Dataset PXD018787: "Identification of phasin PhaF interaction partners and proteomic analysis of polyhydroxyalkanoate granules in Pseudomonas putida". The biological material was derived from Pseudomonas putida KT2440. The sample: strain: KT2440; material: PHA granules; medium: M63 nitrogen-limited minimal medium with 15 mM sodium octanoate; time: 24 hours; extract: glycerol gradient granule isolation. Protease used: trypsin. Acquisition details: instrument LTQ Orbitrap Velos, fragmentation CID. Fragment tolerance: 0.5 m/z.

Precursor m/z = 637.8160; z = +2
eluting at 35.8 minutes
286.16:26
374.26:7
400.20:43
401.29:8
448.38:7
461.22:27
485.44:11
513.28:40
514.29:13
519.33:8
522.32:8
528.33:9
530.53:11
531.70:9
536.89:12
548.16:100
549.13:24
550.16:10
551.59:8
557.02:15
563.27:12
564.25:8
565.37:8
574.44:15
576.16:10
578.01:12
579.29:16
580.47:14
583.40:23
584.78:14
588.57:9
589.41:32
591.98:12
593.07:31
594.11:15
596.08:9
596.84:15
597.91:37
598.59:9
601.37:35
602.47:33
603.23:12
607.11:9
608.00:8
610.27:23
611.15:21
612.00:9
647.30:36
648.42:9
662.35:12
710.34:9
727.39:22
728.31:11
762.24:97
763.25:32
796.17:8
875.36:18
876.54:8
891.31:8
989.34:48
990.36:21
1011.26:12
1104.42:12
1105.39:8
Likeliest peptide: (+57.02)-IDNLDVSSQAR (medium, 80%); alternatively ID(+57.02)NLDVSSQAR (very low, 5%); alternatively something unlisted (very low, 15%)
Protein: ATP synthase subunit alpha (atpA, Q88BX2) | Protein positions: 17-27 | Taxon: Pseudomonas putida
Assignments, assuming the first:
286.16:26 b2
374.26:7 y3
400.20:43 b3
401.29:8 b3 isotope
448.38:7 ?
461.22:27 y4
485.44:11 ?
513.28:40 b4
514.29:13 b4 isotope
519.33:8 ?
522.32:8 ?
528.33:9 ?
530.53:11 ?
531.70:9 ?
536.89:12 ?
548.16:100 y5
549.13:24 y5 isotope
550.16:10 ?
551.59:8 ?
557.02:15 ?
563.27:12 ?
564.25:8 ?
565.37:8 ?
574.44:15 ?
576.16:10 ?
578.01:12 ?
579.29:16 ?
580.47:14 ?
583.40:23 ?
584.78:14 ?
588.57:9 ?
589.41:32 ?
591.98:12 ?
593.07:31 ?
594.11:15 ?
596.08:9 ?
596.84:15 ?
597.91:37 ?
598.59:9 ?
601.37:35 ?
602.47:33 ?
603.23:12 ?
607.11:9 ?
608.00:8 ?
610.27:23 b5-H2O
611.15:21 ?
612.00:9 ?
647.30:36 y6
648.42:9 y6 isotope
662.35:12 ?
710.34:9 b6-NH3
727.39:22 b6
728.31:11 b6 isotope
762.24:97 y7
763.25:32 y7 isotope
796.17:8 ?
875.36:18 y8
876.54:8 y8 isotope
891.31:8 ?
989.34:48 y9
990.36:21 y9 isotope
1011.26:12 ?
1104.42:12 y10
1105.39:8 y10 isotope